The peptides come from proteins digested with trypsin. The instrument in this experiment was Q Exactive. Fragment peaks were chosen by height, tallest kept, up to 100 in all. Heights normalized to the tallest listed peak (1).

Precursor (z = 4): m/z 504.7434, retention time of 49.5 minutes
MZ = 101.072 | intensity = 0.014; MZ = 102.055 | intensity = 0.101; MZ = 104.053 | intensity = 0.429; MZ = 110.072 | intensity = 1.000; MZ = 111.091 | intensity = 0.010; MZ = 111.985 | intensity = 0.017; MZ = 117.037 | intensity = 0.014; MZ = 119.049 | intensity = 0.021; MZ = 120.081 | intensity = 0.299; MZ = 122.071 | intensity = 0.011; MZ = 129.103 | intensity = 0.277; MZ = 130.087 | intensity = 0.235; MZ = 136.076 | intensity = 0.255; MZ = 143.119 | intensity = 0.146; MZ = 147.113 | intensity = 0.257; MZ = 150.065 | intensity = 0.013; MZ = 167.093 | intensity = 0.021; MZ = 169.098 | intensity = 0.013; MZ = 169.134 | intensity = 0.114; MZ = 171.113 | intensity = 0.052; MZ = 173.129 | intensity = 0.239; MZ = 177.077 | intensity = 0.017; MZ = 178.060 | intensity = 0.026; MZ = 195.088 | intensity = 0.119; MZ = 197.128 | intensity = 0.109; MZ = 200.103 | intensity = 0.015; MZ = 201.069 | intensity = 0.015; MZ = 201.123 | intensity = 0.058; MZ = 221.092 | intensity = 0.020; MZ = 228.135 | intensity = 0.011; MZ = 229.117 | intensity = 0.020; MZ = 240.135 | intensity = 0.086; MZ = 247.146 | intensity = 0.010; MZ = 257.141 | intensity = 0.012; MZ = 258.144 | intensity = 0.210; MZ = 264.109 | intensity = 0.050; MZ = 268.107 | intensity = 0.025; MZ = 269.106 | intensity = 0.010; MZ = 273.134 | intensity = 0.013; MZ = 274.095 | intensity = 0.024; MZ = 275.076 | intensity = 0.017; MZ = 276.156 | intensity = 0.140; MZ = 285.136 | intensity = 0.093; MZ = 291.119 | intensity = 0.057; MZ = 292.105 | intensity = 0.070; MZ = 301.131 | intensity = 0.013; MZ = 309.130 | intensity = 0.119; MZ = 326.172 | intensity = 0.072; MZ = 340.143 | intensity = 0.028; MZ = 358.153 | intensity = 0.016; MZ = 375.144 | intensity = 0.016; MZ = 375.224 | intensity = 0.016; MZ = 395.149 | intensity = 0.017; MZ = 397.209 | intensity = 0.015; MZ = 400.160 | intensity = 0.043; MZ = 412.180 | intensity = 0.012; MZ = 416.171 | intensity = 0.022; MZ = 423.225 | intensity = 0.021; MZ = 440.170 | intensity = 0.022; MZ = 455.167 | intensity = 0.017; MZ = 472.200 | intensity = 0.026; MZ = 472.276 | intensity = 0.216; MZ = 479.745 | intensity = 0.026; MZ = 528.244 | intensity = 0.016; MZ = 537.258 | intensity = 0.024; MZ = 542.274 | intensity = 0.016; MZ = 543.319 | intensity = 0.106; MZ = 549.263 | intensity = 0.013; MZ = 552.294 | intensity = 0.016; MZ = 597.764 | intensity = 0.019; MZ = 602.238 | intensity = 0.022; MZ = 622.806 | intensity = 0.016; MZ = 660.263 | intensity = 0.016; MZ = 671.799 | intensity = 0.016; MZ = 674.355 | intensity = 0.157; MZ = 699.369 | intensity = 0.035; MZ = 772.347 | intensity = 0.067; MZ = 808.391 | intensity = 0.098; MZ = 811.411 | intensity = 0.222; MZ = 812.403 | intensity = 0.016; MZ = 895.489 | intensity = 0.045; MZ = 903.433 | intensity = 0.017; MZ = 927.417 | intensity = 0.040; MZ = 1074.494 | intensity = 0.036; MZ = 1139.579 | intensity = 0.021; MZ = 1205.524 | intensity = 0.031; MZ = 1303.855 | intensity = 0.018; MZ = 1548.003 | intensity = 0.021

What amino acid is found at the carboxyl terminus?
K = lysine.

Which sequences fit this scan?
MNGHYGLGIDFHMAPVEK, probability 99%

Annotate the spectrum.
110.072 H immonium, 104.053 M immonium, 120.081 F immonium, 129.103 y_1-H2O, 147.113 y_1, 136.076 Y immonium, 130.087 y_1-NH3, 811.411 y_7, 472.276 y_4, 258.144 y_2-H2O, 674.355 y_6, 143.119 internal-GL-CO, 276.156 y_2, 195.088 internal-GH, 309.130 internal-NGH, 169.134 internal-PV-CO, 197.128 internal-PV, 543.319 y_5, 102.055 E immonium, 285.136 internal-FH, 326.172 internal-PVE, 201.123 internal-ID-CO, 171.113 internal-GL, 400.160 internal-DFH, 340.143 internal-HMA, 479.745 y_8^2, 537.258 y_9^2, 440.170 b_4, 167.093 internal-GH-CO, 221.092 internal-YG, 229.117 internal-ID, 375.224 y_3, 671.799 b_12^2, 660.263 b_6, 358.153 internal-GHY, 397.209 y_7-H2O^2, 301.131 internal-HY, 169.098 internal-AP, 273.134 internal-HY-CO, 257.141 internal-FH-CO, 228.135 internal-GLG, 269.106 internal-HM

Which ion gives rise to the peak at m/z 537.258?
m/z 537.258 is assigned as y_9^2, that is, the last 9 residues (DFHMAPVEK), charge 2+.

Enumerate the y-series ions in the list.
y1, y2, y3, y4, y5, y6, y7, y8 and y9.

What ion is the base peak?
Peak at m/z 110.072, assigned H immonium: the immonium ion of histidine.

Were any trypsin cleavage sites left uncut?
Missed sites: 0.